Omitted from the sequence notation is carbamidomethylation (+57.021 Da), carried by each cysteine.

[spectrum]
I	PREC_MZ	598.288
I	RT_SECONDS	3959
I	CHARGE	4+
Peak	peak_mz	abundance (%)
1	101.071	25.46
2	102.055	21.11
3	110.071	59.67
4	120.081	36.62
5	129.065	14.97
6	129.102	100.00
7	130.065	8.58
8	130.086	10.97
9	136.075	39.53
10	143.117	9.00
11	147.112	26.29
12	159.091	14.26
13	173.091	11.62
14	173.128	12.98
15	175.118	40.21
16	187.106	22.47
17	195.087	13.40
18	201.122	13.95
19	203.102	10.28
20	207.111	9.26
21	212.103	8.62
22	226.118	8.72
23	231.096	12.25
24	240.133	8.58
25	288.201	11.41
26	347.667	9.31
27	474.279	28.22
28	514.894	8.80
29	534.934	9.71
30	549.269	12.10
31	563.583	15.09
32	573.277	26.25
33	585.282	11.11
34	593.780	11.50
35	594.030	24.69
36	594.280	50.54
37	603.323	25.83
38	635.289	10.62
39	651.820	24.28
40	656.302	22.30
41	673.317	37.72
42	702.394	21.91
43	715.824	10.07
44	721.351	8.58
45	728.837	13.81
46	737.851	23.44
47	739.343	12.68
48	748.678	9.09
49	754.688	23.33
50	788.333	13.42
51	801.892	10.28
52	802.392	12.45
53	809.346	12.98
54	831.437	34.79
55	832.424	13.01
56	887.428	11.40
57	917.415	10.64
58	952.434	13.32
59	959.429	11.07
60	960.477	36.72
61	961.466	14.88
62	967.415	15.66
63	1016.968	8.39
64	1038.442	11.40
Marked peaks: 175.118 y1, 288.201 y2, 474.279 y3, 603.323 y4, 702.394 y5, 831.437 y6, 960.477 y7, 549.269 y8^2+, 737.851 y11^2+, 801.892 y12^2+, 534.934 y12^3+, 573.277 y13^3+, 952.434 y15^2+, 635.289 y15^3+, 1016.968 y16^2+, 754.688 y19^3+, 673.317 b7, 788.333 b8, 715.824 b13^2+, 563.583 b15^3+, 739.343 b19^3+, 728.837 y11-H2O^2+, 240.133 b3-NH3, 120.081 b3-H2O^2+, 593.780 precursor-H2O^4+, 594.030 precursor-NH3^4+, 101.071 int GA-CO, 129.065 int GA, 173.091 int AT, 203.102 int TE-CO, 231.096 int TE, 102.055 Imm-E, 110.071 Imm-H, 159.091 Imm-W, 594.280 precursor-NH3^4+ 13C, 802.392 y12^2+ 13C
Possible peptides:
1) KGATEADDKEFTHEEVEWLR [secure]
Chemical formula: C104H156N28O37; Matched intensity: 61%; Bond coverage: 14 of 19; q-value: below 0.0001; Protein: Myb-like domain-containing protein (AXG93_3102s1010, A0A176WA73); Neutral mass: 2389.123 Da

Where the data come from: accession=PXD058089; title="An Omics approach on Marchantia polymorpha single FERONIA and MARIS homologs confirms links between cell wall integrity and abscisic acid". The sample derives from Marchantia polymorpha. The sample: run type: fraction series; material: thallus with rhizoids; pooled conditions: Tak-1, Tak-2, Mpfer-1, Mpmri-1; extract: strong cation exchange fractionation; fraction: SCX fraction 8. Proteins were proteolysed with trypsin. MS2 spectra: HCD, acquired on Q Exactive Plus.